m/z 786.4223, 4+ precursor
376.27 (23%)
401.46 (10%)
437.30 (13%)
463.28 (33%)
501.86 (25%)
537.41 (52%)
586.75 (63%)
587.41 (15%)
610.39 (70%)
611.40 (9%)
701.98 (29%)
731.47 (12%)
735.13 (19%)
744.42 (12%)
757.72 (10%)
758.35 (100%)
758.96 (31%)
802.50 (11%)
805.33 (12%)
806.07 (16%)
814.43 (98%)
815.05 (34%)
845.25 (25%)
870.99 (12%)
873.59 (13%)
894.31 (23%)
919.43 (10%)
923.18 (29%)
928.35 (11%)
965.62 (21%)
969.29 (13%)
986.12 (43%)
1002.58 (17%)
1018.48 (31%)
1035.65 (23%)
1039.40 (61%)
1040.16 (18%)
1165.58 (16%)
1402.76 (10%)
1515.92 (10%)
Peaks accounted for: 376.27: y1, 463.28: y2, 501.86: b7^2, 537.41: b8^2, 610.39: y3, 611.40: y3 13C, 701.98: b11^2, 731.47: b4, 758.35: b12^2, 802.50: b5, 814.43: y13^2, 870.99: y14^2, 873.59: b6, 928.35: y15^2, 965.62: b16^2, 986.12: y16^2, 1002.58: b7, 1035.65: y17^2, 1402.76: b11, 1515.92: b12
Peptide candidates: {"(tmt)-QFLLAAEAVDDIPFGITSNSDVFSK(tmt)": "99%"}
Chemical formula: C138[13C]8H226N30[15N]2O44; Matched intensity: 57%; Bond coverage: 13 of 24; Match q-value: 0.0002; Source protein: Protein disulfide-isomerase (P4hb, P04785); Position in protein: 173-197; Stretches of unproven order: Q1-L4, P13-I16, T17-V22

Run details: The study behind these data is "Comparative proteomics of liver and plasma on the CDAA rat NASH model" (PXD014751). The sample was sourced from Rattus norvegicus. Recorded for this sample: strain: Han Wistar (RjHan:WI); time: 12 weeks on diet; diet: CDAA and CSAA animals mixed in one TMT plex. Protease used: trypsin. Instrument: Orbitrap Fusion Lumos; fragmentation: CID. Fragment m/z values are accurate only to about 0.5.